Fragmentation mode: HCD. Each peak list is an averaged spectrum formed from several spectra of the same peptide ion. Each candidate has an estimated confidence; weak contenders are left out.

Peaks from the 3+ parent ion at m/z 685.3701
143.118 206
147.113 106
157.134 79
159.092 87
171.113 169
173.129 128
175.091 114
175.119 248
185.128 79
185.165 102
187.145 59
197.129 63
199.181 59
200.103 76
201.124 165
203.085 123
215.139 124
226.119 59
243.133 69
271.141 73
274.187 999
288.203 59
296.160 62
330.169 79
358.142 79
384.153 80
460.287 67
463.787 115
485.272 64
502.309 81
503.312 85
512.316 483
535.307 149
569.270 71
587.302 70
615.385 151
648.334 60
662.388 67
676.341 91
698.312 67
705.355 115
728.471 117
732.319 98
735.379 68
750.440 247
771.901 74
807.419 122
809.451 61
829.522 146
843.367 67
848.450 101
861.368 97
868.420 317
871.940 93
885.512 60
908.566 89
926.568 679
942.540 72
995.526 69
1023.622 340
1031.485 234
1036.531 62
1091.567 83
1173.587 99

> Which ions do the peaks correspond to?
| m/z | ion |
|---|---|
| 175.12 | y1 |
| 274.19 | y2 |
| 615.39 | y5 |
| 728.47 | y6 |
| 829.52 | y7 |
| 926.57 | y8 |
| 463.79 | y8(2+) |
| 1023.62 | y9 |
| 512.32 | y9(2+) |
| 171.11 | b2 |
| 485.27 | b5 |
| 705.36 | b7 |
| 868.42 | b8 |
| 1031.49 | b9 |
| 908.57 | y8-18 |
| 503.31 | y9-18(2+) |
| 143.12 | a2 |
| 187.15 | internal-TL-28 |
| 197.13 | internal-TL-18 |
| 215.14 | internal-TL |
| 296.16 | internal-PPT |
| 384.15 | internal-GYY |

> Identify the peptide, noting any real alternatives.
AVEGKGYYYPPTLLLDVR (confident)

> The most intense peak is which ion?
At m/z 274.187: y2, corresponding to the last 2 residues (VR), charge 1+.

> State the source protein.
Lactaldehyde dehydrogenase (aldA, P25553), residues 357 to 374.